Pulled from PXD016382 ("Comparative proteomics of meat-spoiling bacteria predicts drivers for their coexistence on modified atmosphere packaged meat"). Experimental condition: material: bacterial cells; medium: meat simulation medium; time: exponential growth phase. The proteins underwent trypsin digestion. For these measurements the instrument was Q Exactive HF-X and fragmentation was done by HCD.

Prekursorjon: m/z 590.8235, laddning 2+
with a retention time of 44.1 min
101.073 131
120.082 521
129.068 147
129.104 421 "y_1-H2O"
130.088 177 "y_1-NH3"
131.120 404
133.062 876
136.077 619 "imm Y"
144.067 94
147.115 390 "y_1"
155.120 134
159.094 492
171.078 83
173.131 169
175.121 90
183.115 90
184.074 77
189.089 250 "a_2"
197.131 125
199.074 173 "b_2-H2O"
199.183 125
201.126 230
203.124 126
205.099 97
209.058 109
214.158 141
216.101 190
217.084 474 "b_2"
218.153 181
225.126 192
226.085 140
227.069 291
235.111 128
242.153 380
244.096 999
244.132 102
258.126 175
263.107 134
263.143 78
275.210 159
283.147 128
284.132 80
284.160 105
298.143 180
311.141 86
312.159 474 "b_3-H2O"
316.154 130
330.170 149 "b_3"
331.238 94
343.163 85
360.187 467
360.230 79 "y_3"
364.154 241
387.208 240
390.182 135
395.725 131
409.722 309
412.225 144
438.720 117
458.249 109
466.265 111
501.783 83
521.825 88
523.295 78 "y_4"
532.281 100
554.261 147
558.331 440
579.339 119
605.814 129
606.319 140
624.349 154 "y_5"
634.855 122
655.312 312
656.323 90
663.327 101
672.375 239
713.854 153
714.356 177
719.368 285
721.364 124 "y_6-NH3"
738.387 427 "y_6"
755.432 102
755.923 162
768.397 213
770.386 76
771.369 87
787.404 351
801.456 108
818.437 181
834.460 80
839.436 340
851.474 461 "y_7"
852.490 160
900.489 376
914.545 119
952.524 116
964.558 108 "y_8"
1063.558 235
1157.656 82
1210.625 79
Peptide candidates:
* DTILNTYNVK, probability 99%
Modifications: none
Elemental formula: C52H85N13O18
Calculated mass: 1179.6136 Da
Precursor mass error: +16.0 ppm
Intensity explained: 22%
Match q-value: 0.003
Apparently also in the isolation window: DQVTDFYLDNPGEKK/3 at m/z 590.29, with b_2 244.096, y_2 275.210, b_3 343.163, y_5 558.331, y_6 672.375, y_7 787.404, y_8 900.489, y_9 1063.558, y_10 1210.625